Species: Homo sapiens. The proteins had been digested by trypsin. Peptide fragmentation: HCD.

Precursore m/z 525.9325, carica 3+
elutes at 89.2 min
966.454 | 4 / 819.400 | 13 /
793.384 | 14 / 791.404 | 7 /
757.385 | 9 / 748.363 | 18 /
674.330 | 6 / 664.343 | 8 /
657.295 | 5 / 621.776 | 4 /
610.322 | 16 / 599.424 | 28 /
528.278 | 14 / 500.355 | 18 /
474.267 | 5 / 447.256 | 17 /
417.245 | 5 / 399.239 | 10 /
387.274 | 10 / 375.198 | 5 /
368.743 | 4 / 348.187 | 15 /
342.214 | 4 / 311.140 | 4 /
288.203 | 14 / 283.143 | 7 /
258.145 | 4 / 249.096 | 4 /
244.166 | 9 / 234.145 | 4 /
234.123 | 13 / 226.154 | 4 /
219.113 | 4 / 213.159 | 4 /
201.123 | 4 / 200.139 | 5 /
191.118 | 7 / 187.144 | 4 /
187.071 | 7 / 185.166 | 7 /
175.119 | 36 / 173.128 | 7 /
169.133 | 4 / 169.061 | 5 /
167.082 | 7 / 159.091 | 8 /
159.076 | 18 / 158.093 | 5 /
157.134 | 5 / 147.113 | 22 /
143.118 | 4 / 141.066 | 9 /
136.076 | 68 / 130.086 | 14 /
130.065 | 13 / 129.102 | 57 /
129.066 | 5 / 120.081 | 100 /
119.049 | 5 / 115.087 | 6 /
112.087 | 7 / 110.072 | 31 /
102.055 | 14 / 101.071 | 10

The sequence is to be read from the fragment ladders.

The precursor's neutral mass is 1574.776 Da, given m/z 525.9325 and charge 3+.

y ladder as read from the C-terminus, with water plus a proton (19.018) as the base:
y1 147.113: +128.095 = K
y2 234.145: +87.032 = S
y? 348.187: +114.042 = tentatively N, or G + G
y? 447.256: +99.069 = V
y? 610.322: +163.066 = Y
y? 757.385: +147.063 = F
From the final y ion to the whole peptide (MH+): 818.40 = a gap (residues unknown)

b-ion series, N-terminus onward, starting at 1.007 (a proton):
b? 399.239: +398.232 = a gap (residues unknown)
b? 528.278: +129.039 = E
b? 748.363: +220.085 = possibly G + Y (order not shown)
b? 819.400: +71.037 = A

Result: {398.232}E{220.085}AFYV{114.042}SK, incomplete where a mass is shown.

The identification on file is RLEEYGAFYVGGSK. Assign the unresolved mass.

RLE accounts for the 398.232 gap (calc. 398.228).
YG accounts for the 220.085 gap (calc. 220.085).
GG accounts for the 114.042 gap (calc. 114.043).
Calculated mass 1574.773 Da; observed 1574.776 Da.

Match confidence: almost certain, 99%
Annotated peaks: y1 at 147.113 | y2 at 234.145 | y4 at 348.187 | y5 at 447.256 | y6 at 610.322 | y7 at 757.385 | b3 at 399.239 | b4 at 528.278 | b6 at 748.363 | b7 at 819.400 | y1-H2O at 129.102 | y1-NH3 at 130.086 | b3-H2O^2 at 191.118 | a7 at 791.404 | internal GA-CO at 101.071 | internal GA at 129.066 | internal AF at 219.113 | internal FY-CO at 283.143 | internal FY at 311.140 | imm(E) at 102.055 | imm(R-NH3) at 112.087 | imm(F) at 120.081 | imm(Y) at 136.076